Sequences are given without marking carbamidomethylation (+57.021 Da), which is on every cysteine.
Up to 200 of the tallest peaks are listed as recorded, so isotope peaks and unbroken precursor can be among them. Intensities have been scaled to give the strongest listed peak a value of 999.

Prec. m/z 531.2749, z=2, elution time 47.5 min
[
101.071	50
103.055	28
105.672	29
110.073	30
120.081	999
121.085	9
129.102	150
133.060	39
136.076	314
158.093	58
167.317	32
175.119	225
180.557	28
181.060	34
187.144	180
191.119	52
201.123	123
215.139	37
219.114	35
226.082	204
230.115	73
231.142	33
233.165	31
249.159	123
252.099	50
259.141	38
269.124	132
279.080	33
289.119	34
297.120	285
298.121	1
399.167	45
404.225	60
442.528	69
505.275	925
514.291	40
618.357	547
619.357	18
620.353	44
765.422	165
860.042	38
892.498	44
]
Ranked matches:
#1 [Gln->pyro-Glu]-QNAFITQTR, 0.99
Mods: cyclisation to pyroglutamate on the N-terminus | Elemental formula: C46H72N14O15 | Monoisotopic mass: 1060.5302 Da | Precursor error: +4.8 ppm | Explained intensity: 75% | Bonds covered: 6 of 8 | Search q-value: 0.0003 | Protein match: Uncharacterized protein (HMPREF9195_00429, A0AA87NTM1) | Observed mass: 1060.535 Da | Stretches of unproven order: Q1-N2, Q7-T8
Fragment assignments: 101.07 -> imm Q, 120.08 -> imm F, 121.09 -> imm F 13C, 158.09 -> y1-NH3+, 175.12 -> y1+, 187.14 -> internal-IT-CO, 191.12 -> internal-AF-CO, 215.14 -> internal-IT, 219.11 -> internal-AF, 226.08 -> b2+, 230.12 -> internal-TQ, 259.14 -> y2-NH3+, 269.12 -> a3+, 297.12 -> b3+, 298.12 -> b3+ 13C, 404.23 -> y3+, 505.28 -> y4+, 618.36 -> y5+, 619.36 -> y5+ 13C, 765.42 -> y6+

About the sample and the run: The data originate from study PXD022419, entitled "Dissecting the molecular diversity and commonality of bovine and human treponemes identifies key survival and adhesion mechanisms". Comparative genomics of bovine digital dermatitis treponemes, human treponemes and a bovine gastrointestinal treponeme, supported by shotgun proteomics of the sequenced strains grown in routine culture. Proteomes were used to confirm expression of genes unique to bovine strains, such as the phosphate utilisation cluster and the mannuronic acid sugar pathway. Peptides were generated by digestion with trypsin. Source instrument: Q Exactive.